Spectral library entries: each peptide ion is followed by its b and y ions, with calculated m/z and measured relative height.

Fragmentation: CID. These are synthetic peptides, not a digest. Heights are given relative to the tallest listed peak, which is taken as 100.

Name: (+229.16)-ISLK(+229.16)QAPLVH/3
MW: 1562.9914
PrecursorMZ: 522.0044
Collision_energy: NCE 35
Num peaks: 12
156.08 9 y1
255.15 3 y2
343.25 2 b1
450.82 4 b4 2+
465.28 4 y4
514.85 6 b5 2+
536.32 3 y5
550.37 26 b6 2+
598.89 6 b7 2+
611.38 2 y9 2+
655.43 100 b8 2+
704.97 95 b9 2+

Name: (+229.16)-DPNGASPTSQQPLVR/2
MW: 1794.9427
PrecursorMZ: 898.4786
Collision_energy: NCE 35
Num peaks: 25
345.20 47 b1
442.25 1 b2
484.32 12 y4
556.29 6 b3
612.38 5 y5
613.31 10 b4
684.35 19 b5
726.38 11 y14 2+
740.44 4 y6
771.38 25 b6
827.47 6 y7
868.44 1 b7
928.52 2 y8
969.48 4 b8
1025.57 38 y9
1056.52 3 b9
1112.61 26 y10
1183.64 8 y11
1184.57 9 b10
1240.66 11 y12
1312.63 19 b11
1354.71 3 y13
1451.76 100 y14
1522.77 3 b13
1621.84 9 b14

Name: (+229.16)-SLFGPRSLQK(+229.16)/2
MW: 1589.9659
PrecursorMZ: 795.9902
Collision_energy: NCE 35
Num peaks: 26
317.20 11 b1
376.28 100 y1
430.29 16 b2
444.27 2 b6 2+
479.31 6 y6 2+
487.78 3 b7 2+
504.33 8 y2
507.82 7 y7 2+
544.33 4 b8 2+
577.35 22 b3
581.35 13 y8 2+
608.36 21 b9 2+
617.42 39 y3
634.38 12 b4
637.89 5 y9 2+
704.45 24 y4
731.43 72 b5
860.55 5 y5
887.53 8 b6
957.60 12 y6
974.56 4 b7
1014.63 20 y7
1087.65 6 b8
1161.69 19 y8
1215.70 34 b9
1274.78 9 y9

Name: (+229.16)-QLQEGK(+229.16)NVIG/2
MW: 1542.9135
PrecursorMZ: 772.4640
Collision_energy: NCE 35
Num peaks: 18
358.23 16 b1
408.76 4 y6 2+
471.31 9 b2
473.28 3 y7 2+
537.31 30 y8 2+
571.85 12 b6 2+
593.85 1 y9 2+
599.37 11 b3
628.87 34 b7 2+
678.41 100 b8 2+
728.41 22 b4
734.95 83 b9 2+
759.49 3 y5
785.44 2 b5
816.51 17 y6
945.56 9 y7
1073.62 7 y8
1186.70 13 y9

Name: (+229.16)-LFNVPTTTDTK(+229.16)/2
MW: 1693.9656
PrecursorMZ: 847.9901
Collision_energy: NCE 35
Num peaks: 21
343.25 9 b1
376.28 4 y1
477.32 40 y2
490.32 10 b2
592.35 3 y3
603.33 4 y9 2+
604.37 47 b3
676.87 1 y10 2+
693.40 5 y4
703.43 57 b4
794.45 4 y5
895.49 3 y6
901.53 3 b6
992.55 100 y7
1002.58 2 b7
1091.61 9 y8
1103.63 2 b8
1205.66 10 y9
1218.66 35 b9
1319.70 2 b10
1352.73 12 y10

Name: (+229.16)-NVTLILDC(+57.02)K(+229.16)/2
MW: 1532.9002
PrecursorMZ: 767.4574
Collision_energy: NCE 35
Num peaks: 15
344.21 17 b1
376.28 7 y1
443.28 18 b2
536.31 100 y2
544.33 22 b3
651.33 24 y3
657.41 34 b4
770.50 11 b5
877.50 26 y5
883.58 14 b6
990.59 14 y6
998.61 59 b7
1091.63 25 y7
1158.64 4 b8
1190.70 9 y8

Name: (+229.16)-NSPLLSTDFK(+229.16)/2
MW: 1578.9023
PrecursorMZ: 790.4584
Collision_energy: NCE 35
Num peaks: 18
344.21 14 b1
376.28 10 y1
431.25 25 b2
523.34 100 y2
528.30 1 b3
638.37 8 y3
641.38 17 b4
739.42 11 y4
754.47 23 b5
826.45 30 y5
841.50 8 b6
939.53 15 y6
942.55 4 b7
1052.62 3 y7
1057.57 85 b8
1149.67 43 y8
1204.64 7 b9
1236.70 12 y9

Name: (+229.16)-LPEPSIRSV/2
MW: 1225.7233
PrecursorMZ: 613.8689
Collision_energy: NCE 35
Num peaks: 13
343.25 45 b1
361.22 1 y3
440.31 1 b2
474.30 1 y4
511.81 23 b7 2+
555.33 9 b8 2+
561.34 2 y5
569.35 50 b3
658.39 60 y6
753.43 5 b5
787.43 2 y7
866.52 7 b6
884.48 100 y8

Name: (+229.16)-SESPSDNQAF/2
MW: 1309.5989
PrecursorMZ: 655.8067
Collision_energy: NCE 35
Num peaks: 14
237.12 22 y2
365.18 6 y3
446.24 39 b2
479.22 11 y4
533.28 100 b3
594.25 11 y5
630.33 6 b4
717.36 17 b5
778.34 61 y7
832.39 33 b6
865.37 22 y8
946.43 22 b7
1074.49 67 b8
1145.53 6 b9

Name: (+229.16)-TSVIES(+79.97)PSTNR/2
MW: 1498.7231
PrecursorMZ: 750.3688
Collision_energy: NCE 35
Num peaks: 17
289.16 3 y2
331.22 3 b1
390.21 4 y3
418.25 3 b2
477.24 1 y4
517.32 10 b3
574.29 100 y5
585.26 1 y10 2+
630.40 9 b4
741.29 26 y6
759.45 12 b5
870.34 1 y7
926.44 3 b6
983.42 4 y8
1082.49 1 y9
1169.52 2 y10
1325.62 2 b10